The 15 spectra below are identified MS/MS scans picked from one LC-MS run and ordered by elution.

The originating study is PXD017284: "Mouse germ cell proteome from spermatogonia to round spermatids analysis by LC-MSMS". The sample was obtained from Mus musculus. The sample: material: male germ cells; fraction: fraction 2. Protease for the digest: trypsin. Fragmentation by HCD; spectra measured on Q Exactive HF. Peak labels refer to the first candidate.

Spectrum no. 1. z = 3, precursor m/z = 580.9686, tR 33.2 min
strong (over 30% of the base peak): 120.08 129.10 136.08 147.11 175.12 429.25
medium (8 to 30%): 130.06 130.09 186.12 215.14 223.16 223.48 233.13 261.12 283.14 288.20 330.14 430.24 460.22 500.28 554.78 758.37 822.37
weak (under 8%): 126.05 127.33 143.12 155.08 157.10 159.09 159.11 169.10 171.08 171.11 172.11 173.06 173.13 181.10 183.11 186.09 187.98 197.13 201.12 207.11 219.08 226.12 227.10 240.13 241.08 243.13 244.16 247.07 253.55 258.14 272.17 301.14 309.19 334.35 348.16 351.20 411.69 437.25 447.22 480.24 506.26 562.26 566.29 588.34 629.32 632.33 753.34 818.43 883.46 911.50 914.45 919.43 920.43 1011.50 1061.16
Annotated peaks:
- y1, 147.11
- y4, 429.25
- y5, 500.28
- y6, 629.32
- y7, 758.37
- y9, 914.45
- y10, 1011.50
- y10^2, 506.26
- y11^2, 554.78
- b2, 186.12
- b6, 632.33
- b9, 883.46
- y1-H2O, 129.10
- y1-NH3, 130.09
- y2-NH3, 258.14
- b2-NH3, 169.10
- APG internal, 226.12
- PYS-H2O internal, 330.14
- PYS internal, 348.16
- VPPG internal, 351.20
- PYSV internal, 447.22
- PPGVE internal, 480.24
- imm Y, 136.08
Interpretation: GKPYSVPPGVEEAPGQK via the M+1 peak
How sure: confident
Elemental formula: C78H122N20O25; Calculated mass: 1738.8890 Da; Backbone bonds with an ion: 10 of 16

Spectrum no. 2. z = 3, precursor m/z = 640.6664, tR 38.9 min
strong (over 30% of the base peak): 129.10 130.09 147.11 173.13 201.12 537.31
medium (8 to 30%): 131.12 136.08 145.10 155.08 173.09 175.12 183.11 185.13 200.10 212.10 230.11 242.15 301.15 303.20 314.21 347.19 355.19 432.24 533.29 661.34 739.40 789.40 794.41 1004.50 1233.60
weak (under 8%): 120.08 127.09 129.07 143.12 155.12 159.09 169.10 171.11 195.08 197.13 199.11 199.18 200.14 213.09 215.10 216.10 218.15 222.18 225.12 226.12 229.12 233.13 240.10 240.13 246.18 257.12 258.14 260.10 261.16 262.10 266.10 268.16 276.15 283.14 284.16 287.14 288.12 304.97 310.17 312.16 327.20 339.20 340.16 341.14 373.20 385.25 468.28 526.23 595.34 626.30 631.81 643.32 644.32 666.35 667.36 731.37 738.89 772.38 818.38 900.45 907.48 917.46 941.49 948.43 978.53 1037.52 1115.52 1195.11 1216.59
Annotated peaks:
- y1, 147.11
- y2, 246.18
- y3, 303.20
- y4, 432.24
- y5, 533.29
- y6, 661.34
- y7, 789.40
- y8, 917.46
- y9, 1004.50
- y11, 1233.60
- b2, 201.12
- b3, 314.21
- b4, 385.25
- y1-H2O, 129.10
- y1-NH3, 130.09
- y5-H2O^2, 258.14
- y6-NH3, 644.32
- y7-NH3, 772.38
- y8-NH3, 900.45
- y10-NH3, 1115.52
- y11-NH3, 1216.59
- b2-H2O, 183.11
- b5-H2O, 468.28
- a2, 173.13
- AT-CO internal, 145.10
- AT-H2O internal, 155.08
- AT internal, 173.09
- IA internal, 185.13
- AQ internal, 200.10
- QT-H2O internal, 212.10
- QS internal, 216.10
- QT internal, 230.11
- QQ internal, 257.12
- TAQ-H2O internal, 283.14
- TEG internal, 288.12
- TAQ internal, 301.15
Interpretation: SLIATAQTQSQQQTEGVK via the M+2 peak
How sure: confident
Elemental formula: C79H136N24O31; Calculated mass: 1916.9803 Da; Backbone bonds with an ion: 13 of 17

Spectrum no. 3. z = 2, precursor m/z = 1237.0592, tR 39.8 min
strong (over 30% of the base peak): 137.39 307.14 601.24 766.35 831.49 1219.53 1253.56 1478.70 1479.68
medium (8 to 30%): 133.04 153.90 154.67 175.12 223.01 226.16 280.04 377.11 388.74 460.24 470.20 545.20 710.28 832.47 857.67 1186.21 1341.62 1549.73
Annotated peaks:
- y2, 307.14
- y3, 470.20
- y4, 601.24
- y10, 1253.56
- y12, 1478.70
- y13, 1549.73
- b3, 377.11
- b5-H2O, 545.20
- imm C(cam), 133.04
Interpretation: SEC[+57.0215]SVSSSVAPKPEAQQVMYC[+57.0215]K via the M+1 peak
How sure: fairly confident
Elemental formula: C102H166N28O37S3; Calculated mass: 2471.1131 Da; Backbone bonds with an ion: 7 of 21

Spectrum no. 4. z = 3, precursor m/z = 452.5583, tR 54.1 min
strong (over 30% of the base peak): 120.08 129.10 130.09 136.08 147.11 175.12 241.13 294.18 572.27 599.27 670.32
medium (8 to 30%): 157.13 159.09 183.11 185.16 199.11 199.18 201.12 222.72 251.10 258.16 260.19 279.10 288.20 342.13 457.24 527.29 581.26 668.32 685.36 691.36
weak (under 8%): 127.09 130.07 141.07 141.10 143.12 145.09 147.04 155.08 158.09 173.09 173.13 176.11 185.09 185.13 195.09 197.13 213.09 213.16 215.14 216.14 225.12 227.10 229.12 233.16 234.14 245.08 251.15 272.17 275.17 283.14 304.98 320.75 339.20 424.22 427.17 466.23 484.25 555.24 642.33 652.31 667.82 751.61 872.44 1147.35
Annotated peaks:
- y1, 147.11
- y2, 294.18
- y3, 457.24
- y4, 572.27
- y5, 685.36
- b2, 258.16
- b4, 484.25
- b5, 599.27
- b6, 670.32
- y1-H2O, 129.10
- y1-NH3, 130.09
- y4-NH3, 555.24
- b2-NH3, 241.13
- b5-H2O, 581.26
- b6-H2O, 652.31
- AI-CO internal, 157.13
- AI internal, 185.13
- PE-CO internal, 199.11
- PE internal, 227.10
- ED internal, 245.08
- DY-CO internal, 251.10
- DY internal, 279.10
- PED internal, 342.13
- imm F, 120.08
- imm Y, 136.08
Interpretation: TRPEDAIDYFK via the M+1 peak
How sure: confident
Elemental formula: C61H91N15O20; Calculated mass: 1353.6565 Da; Backbone bonds with an ion: 8 of 10

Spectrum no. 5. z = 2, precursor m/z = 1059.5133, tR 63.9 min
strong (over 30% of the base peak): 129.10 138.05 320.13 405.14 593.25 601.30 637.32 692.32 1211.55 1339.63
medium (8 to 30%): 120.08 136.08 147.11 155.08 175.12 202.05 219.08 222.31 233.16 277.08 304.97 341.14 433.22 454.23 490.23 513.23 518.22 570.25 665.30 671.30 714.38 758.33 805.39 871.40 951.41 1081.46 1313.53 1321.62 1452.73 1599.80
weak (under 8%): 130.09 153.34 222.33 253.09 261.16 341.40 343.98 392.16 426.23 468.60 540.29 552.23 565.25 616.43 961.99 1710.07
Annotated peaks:
- y4, 513.23
- y5, 570.25
- y6, 671.30
- y7, 758.33
- y12, 1211.55
- y14, 1452.73
- y15, 1599.80
- b2, 219.08
- b4, 405.14
- b5, 518.22
- b6, 665.30
- b2-CH4SO, 155.08
- b4-CH4SO, 341.14
- b5-CH4SO, 454.23
- b6-CH4SO, 601.30
- b7-CH4SO, 714.38
- a5, 490.23
- imm F, 120.08
Interpretation: AM[+15.9949]EGIFIKPGADLSTGHDEL via the M+1 peak
How sure: confident
Elemental formula: C92H145N23O32S; Calculated mass: 2116.0147 Da; Backbone bonds with an ion: 9 of 19

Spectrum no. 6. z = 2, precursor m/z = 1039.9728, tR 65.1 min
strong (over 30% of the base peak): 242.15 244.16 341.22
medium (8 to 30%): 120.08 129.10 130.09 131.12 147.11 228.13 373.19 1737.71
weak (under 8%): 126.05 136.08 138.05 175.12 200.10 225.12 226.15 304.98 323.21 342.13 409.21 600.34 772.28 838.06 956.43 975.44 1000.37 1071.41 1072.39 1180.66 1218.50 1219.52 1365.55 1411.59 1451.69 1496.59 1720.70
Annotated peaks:
- y1, 147.11
- y2, 244.16
- y3, 341.22
- y8, 975.44
- b2, 242.15
- b3, 373.19
- b14, 1737.71
- y1-H2O, 129.10
- y1-NH3, 130.09
- y2-H2O, 226.15
- y3-H2O, 323.21
- b2-NH3, 225.12
- b14-NH3, 1720.70
- imm F, 120.08
Interpretation: LQMFFANNHDQEFDPPK via the M+1 peak
How sure: fairly confident
Elemental formula: C94H132N24O28S; Calculated mass: 2076.9364 Da; Backbone bonds with an ion: 6 of 16

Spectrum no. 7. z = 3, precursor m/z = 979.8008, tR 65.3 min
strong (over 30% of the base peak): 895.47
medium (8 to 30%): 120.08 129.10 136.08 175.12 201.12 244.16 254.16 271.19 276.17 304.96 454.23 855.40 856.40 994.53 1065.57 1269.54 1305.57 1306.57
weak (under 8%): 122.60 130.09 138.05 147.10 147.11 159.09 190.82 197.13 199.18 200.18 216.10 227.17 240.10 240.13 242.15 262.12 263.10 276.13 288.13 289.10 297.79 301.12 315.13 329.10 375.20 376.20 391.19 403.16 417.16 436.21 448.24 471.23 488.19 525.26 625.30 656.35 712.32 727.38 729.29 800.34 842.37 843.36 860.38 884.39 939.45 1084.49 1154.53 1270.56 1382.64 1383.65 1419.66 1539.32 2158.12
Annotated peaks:
- y1, 175.12
- y7, 656.35
- y8, 727.38
- y10, 895.47
- y10^2, 448.24
- y11, 994.53
- y12, 1065.57
- b3, 403.16
- b7, 860.38
- y2-H2O, 254.16
- b7-H2O, 842.37
- PAA internal, 240.13
- PVEQ internal, 454.23
- AC[+57.0215]QQ internal, 488.19
- PVEQA internal, 525.26
- imm W, 159.09
- b7-H2O iso1, 843.36
Interpretation: TWDNTELPVEQAAC[+57.0215]QQAVPAAAQAGGPR via the M+1 peak
How sure: fairly confident
Elemental formula: C124H194N38O43S; Calculated mass: 2935.3883 Da; Backbone bonds with an ion: 8 of 27

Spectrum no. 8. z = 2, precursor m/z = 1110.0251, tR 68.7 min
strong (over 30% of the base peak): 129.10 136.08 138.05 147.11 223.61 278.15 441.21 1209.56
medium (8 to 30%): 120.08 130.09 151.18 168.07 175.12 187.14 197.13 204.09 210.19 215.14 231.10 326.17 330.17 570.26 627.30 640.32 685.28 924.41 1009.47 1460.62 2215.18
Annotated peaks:
- y1, 147.11
- y2, 278.15
- y3, 441.21
- y4, 570.26
- y5, 685.28
- y9, 1209.56
- b2, 215.14
- y1-H2O, 129.10
- y1-NH3, 130.09
- b2-H2O, 197.13
- b6-H2O, 627.30
- a2, 187.14
- TE internal, 231.10
- imm Y, 136.08
Interpretation: LTTEEALNHPWLQDEYMK via the M+1 peak
How sure: fairly confident
Elemental formula: C99H148N24O32S; Calculated mass: 2217.0412 Da; Backbone bonds with an ion: 7 of 17

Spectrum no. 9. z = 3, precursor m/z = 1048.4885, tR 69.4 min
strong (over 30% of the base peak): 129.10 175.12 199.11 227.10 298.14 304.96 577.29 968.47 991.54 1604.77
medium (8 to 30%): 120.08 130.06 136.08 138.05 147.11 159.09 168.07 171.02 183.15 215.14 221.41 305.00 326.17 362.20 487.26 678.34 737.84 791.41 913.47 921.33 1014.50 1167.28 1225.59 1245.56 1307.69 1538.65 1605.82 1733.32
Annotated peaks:
- y1, 147.11
- y3, 362.20
- y5, 577.29
- y6, 678.34
- y7, 791.41
- y9, 991.54
- y12, 1307.69
- b14, 1538.65
- y1-H2O, 129.10
- y9-H2O^2, 487.26
- PEA internal, 298.14
- imm F, 120.08
Interpretation: GDPEPPDHC[+57.0215]LFSSVPEASTQSLLTSQSQK via the M+1 peak
How sure: fairly confident
Elemental formula: C133H208N36O50S; Calculated mass: 3141.4561 Da; Backbone bonds with an ion: 8 of 28

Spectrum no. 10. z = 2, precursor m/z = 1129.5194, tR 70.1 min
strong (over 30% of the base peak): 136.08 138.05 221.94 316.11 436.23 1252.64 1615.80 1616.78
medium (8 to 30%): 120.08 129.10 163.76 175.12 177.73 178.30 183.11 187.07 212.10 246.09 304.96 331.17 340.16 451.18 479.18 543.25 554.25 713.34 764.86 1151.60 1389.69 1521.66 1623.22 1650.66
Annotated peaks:
- y1, 175.12
- y4, 436.23
- y11, 1151.60
- y12, 1252.64
- y13, 1389.69
- y15, 1615.80
- b2, 187.07
- b3, 316.11
- b4, 479.18
- a4, 451.18
- imm F, 120.08
- imm Y, 136.08
Interpretation: ADEYYPEHTSVLSTIDFGGR via the M+1 peak
How sure: fairly confident
Elemental formula: C100H145N25O35; Calculated mass: 2256.0335 Da; Backbone bonds with an ion: 9 of 19

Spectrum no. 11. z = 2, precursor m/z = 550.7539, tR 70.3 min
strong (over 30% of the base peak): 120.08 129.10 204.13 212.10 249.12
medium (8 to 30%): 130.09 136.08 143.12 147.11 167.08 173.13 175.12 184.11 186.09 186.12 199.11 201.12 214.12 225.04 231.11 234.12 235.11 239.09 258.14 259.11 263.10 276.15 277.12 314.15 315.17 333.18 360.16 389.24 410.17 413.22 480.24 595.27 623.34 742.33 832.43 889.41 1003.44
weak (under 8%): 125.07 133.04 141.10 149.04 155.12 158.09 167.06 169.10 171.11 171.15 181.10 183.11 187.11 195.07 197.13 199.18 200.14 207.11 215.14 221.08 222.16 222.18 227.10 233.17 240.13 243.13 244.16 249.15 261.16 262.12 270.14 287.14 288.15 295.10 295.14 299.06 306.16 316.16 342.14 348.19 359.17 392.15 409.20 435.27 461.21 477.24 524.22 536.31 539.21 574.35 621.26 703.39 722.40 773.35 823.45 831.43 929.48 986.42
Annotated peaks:
- y1, 147.11
- y2, 204.13
- y3, 333.18
- y4, 480.24
- y5, 595.27
- y6, 742.33
- y7, 889.41
- y8, 1003.44
- b2, 212.10
- b3, 359.17
- b5, 621.26
- y1-H2O, 129.10
- y1-NH3, 130.09
- y2-H2O, 186.12
- y2-NH3, 187.11
- y3-H2O, 315.17
- y8-NH3, 986.42
- b2-NH3, 195.07
- b3-NH3, 342.14
- a2, 184.11
- FDFE internal, 539.21
- imm F, 120.08
Interpretation: PNFFDFEGK
How sure: confident
Elemental formula: C53H69N11O15; Calculated mass: 1099.4975 Da; Backbone bonds with an ion: 8 of 8

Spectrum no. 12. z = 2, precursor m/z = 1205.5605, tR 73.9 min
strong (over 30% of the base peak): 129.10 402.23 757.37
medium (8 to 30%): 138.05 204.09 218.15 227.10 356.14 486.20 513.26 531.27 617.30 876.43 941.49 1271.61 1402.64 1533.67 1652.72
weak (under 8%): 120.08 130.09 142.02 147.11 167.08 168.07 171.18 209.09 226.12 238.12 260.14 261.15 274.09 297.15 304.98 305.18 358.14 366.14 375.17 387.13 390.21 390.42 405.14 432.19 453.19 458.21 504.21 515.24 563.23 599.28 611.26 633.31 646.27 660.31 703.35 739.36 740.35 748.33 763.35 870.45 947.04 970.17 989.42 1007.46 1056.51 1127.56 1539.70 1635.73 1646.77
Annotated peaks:
- y1, 147.11
- y2, 218.15
- y3, 305.18
- y4, 402.23
- y5, 531.27
- y6, 660.31
- y7, 757.37
- y8, 870.45
- y9, 941.49
- y10, 1056.51
- y11, 1127.56
- y13, 1271.61
- y14, 1402.64
- y15, 1533.67
- y16, 1646.77
- b2, 260.14
- b3, 375.17
- b4, 432.19
- b5, 563.23
- b7, 763.35
- b8, 876.43
- b9, 1007.46
- b16, 1652.72
- y1-H2O, 129.10
- y1-NH3, 130.09
- y5-H2O, 513.26
- y7-H2O, 739.36
- y7-NH3, 740.35
- y12-NH3^2, 599.28
- b3-NH3, 358.14
- b6-H2O, 646.27
- b16-NH3, 1635.73
- PE-H2O internal, 209.09
- PE internal, 227.10
- PEE internal, 356.14
- N[+0.9840]GMT internal, 405.14
- PEEP internal, 453.19
- PEEPSA internal, 611.26
Interpretation: MKN[+0.9840]GMTVLMMGSADALPEEPSAK via the M+1 peak
How sure: fairly confident
Elemental formula: C100H169N25O35S4; Calculated mass: 2408.1096 Da; Backbone bonds with an ion: 19 of 22

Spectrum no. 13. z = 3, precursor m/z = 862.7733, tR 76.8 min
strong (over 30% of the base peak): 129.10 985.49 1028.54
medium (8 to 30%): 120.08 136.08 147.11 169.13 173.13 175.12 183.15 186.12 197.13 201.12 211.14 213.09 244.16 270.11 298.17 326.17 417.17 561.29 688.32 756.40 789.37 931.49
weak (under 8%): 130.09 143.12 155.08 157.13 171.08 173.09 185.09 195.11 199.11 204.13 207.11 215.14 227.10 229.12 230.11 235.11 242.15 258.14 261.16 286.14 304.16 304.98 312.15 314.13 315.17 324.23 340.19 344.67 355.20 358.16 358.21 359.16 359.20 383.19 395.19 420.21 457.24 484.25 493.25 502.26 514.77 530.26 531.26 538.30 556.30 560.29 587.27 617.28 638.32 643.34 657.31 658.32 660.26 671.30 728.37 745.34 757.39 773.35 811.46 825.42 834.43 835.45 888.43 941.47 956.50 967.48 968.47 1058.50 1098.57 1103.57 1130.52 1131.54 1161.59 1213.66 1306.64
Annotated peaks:
- y1, 175.12
- y2, 304.16
- y6, 688.32
- y6^2, 344.67
- y7, 789.37
- y7^2, 395.19
- y8, 888.43
- y9, 985.49
- y9^2, 493.25
- y10, 1098.57
- b4, 457.24
- b6, 657.31
- b9, 956.50
- b10, 1103.57
- y6-NH3, 671.30
- y9-H2O, 967.48
- y9-NH3, 968.47
- y9-H2O^2, 484.25
- b3-NH3, 312.15
- a2, 173.09
- AVS internal, 258.14
- GPD internal, 270.11
- PVT internal, 298.17
- LIP internal, 324.23
- PDL internal, 326.17
- GPDL internal, 383.19
- FGPD internal, 417.17
- imm F, 120.08
- b6 iso1, 658.32
Interpretation: AEKQEAVSLFGPDLIPVTPASEER via the M+3 peak
How sure: fairly confident
Elemental formula: C114H183N29O39; Calculated mass: 2582.3228 Da; Backbone bonds with an ion: 11 of 23

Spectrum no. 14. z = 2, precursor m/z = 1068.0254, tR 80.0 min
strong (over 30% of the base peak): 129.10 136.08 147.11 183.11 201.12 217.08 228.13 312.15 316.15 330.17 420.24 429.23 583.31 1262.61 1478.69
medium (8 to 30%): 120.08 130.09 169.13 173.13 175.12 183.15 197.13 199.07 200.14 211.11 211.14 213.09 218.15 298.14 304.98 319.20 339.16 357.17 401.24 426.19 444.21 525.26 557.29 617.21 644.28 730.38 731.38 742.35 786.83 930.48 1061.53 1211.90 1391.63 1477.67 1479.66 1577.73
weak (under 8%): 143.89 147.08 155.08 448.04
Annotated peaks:
- y1, 147.11
- y2, 218.15
- y3, 319.20
- y4, 420.24
- y5, 583.31
- y6, 730.38
- y8, 930.48
- y9, 1061.53
- y13, 1477.67
- b2, 201.12
- b3, 330.17
- b4, 429.23
- b5, 557.29
- y1-H2O, 129.10
- y1-NH3, 130.09
- y2-H2O, 200.14
- b2-H2O, 183.11
- b3-H2O, 312.15
- a2, 173.13
- a4, 401.24
- SE-H2O internal, 199.07
- SE internal, 217.08
- VQ internal, 228.13
- SEV-H2O internal, 298.14
- SEV internal, 316.15
- EVQ-H2O internal, 339.16
- EVQ internal, 357.17
- SEVQ internal, 444.21
- imm F, 120.08
- imm Y, 136.08
- y6 iso1, 731.38
- y13 iso1, 1478.69
Interpretation: LSEVQVSEAEMSLFYTTAK via the M+2 peak
How sure: confident
Elemental formula: C94H149N21O33S; Calculated mass: 2132.0347 Da; Backbone bonds with an ion: 13 of 18

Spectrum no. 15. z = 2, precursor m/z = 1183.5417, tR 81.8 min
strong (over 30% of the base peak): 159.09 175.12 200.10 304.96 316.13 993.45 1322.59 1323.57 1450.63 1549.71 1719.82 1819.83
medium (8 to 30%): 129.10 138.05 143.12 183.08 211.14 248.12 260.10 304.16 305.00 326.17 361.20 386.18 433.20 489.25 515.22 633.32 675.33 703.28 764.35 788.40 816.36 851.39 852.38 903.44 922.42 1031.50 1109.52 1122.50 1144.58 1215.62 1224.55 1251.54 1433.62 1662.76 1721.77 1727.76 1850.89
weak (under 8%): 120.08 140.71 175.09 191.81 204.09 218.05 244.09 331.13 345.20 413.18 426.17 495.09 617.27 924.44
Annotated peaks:
- y1, 175.12
- y2, 304.16
- y3, 433.20
- y5, 633.32
- y6, 764.35
- y7, 851.39
- y8, 922.42
- y9, 993.45
- y10, 1122.50
- y11, 1251.54
- y12, 1322.59
- y13, 1450.63
- y14, 1549.71
- y16, 1719.82
- y17, 1850.89
- b2, 200.10
- b3, 386.18
- b4, 515.22
- b6, 703.28
- b7, 816.36
- b17, 1819.83
- y11-H2O^2, 617.27
- y13-NH3, 1433.62
- b2-NH3, 183.08
- WE internal, 316.13
- imm W, 159.09
Interpretation: AQWEMGIVQAEEAASMSIEER via the M+1 peak
How sure: confident
Elemental formula: C99H157N27O36S2; Calculated mass: 2364.0726 Da; Backbone bonds with an ion: 19 of 20